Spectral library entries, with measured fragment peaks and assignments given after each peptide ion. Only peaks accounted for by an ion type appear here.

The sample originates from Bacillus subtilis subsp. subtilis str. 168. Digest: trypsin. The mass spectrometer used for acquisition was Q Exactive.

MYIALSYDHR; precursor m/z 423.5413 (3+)
-----
(104.053; 466) <imm M>
(110.071; 68) <imm H>
(136.076; 854) <imm Y>
(157.133; 451) <internal IA-CO>
(173.128; 51) <internal LS-CO>
(175.119; 318) <y(1)>
(185.129; 194) <internal IA>
(201.123; 37) <internal LS>
(249.160; 342) <internal YI-CO>
(267.116; 735) <a(2)>
(277.155; 132) <internal YI>
(294.166; 45) <y(2)-H2O>
(295.110; 97) <b(2)>
(312.178; 999) <y(2)>
(427.206; 37) <y(3)>
(590.269; 73) <y(4)>
(677.298; 279) <y(5)>
(790.383; 111) <y(6)>
(861.413; 168) <y(7)>
-----
Probability correct: 0.99

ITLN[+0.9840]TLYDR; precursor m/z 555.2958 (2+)
-----
(136.076; 125) <imm Y>
(158.093; 79) <y(1)-NH3>
(175.119; 525) <y(1)>
(187.145; 999) <a(2)>
(197.129; 419) <b(2)-H2O>
(201.124; 170) <internal LN[+0.9840]-CO>
(215.139; 447) <b(2)>
(229.119; 60) <internal LN[+0.9840]>
(290.148; 22) <y(2)>
(310.214; 76) <b(3)-H2O>
(312.156; 36) <internal TLN[+0.9840]-H2O>
(330.164; 52) <internal TLN[+0.9840]>
(334.179; 48) <y(5) 2+>
(453.211; 50) <y(3)>
(566.291; 139) <y(4)>
(667.341; 539) <y(5)>
(765.346; 43) <y(6)-NH3>
(782.364; 823) <y(6)>
(877.433; 53) <y(7)-H2O>
(895.455; 516) <y(7)>
(996.499; 339) <y(8)>
-----
Probability correct: 0.99

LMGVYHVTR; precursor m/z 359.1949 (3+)
-----
(104.053; 200) <imm M>
(110.072; 415) <imm H>
(112.088; 31) <imm R-NH3>
(129.103; 460) <internal GV-CO>
(136.076; 999) <imm Y>
(157.098; 65) <internal GV>
(158.093; 48) <y(1)-NH3>
(161.075; 30) <internal MG-CO>
(173.129; 73) <internal VT-CO>
(175.119; 410) <y(1)>
(189.070; 188) <internal MG>
(201.124; 35) <internal VT>
(209.140; 45) <internal HV-CO>
(217.137; 238) <a(2)>
(237.135; 47) <internal HV>
(273.136; 65) <internal YH-CO>
(276.168; 184) <y(2)>
(288.139; 74) <internal MGV>
(301.131; 192) <internal YH>
(375.236; 465) <y(3)>
(387.716; 27) <y(6) 2+>
(400.199; 30) <internal VYH>
(457.224; 31) <internal GVYH>
(481.749; 31) <y(8) 2+>
(495.264; 29) <y(4)-NH3>
(512.295; 989) <y(4)>
(658.336; 35) <y(5)-NH3>
(675.360; 875) <y(5)>
(774.421; 48) <y(6)>
(831.448; 353) <y(7)>
-----
Probability correct: 0.99